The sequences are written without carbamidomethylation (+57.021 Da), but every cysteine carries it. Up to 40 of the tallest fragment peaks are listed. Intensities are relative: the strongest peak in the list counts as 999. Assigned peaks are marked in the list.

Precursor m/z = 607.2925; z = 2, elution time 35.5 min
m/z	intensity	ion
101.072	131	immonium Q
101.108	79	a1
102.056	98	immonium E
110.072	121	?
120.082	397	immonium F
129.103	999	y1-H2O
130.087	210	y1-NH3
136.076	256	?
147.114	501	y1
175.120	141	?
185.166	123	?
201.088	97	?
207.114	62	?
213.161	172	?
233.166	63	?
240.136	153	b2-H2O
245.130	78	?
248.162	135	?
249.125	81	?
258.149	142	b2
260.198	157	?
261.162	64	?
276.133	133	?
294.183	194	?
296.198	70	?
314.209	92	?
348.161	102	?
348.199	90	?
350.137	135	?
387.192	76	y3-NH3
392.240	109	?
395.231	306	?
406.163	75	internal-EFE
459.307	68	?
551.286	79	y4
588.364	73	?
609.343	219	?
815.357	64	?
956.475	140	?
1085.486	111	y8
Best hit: KEFEEFQEK
Confidence: 0.99
Modified residues: none | Explained intensity: 48% | Protein: Large ribosomal subunit protein uL23m (MRP20, A0A1D8PCJ1) | Position in protein: 97-105 | Taxon: Candida albicans | Order taken from the database: F3-E5, F6-E8

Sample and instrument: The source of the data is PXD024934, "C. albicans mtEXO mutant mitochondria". The sample was obtained from Candida albicans. Conditions of this sample: material: isolated mitochondria; extract: FASP trypsin digest. The proteins were cleaved with trypsin. The mass spectrometer used was LTQ Orbitrap Elite, with HCD as the fragmentation method.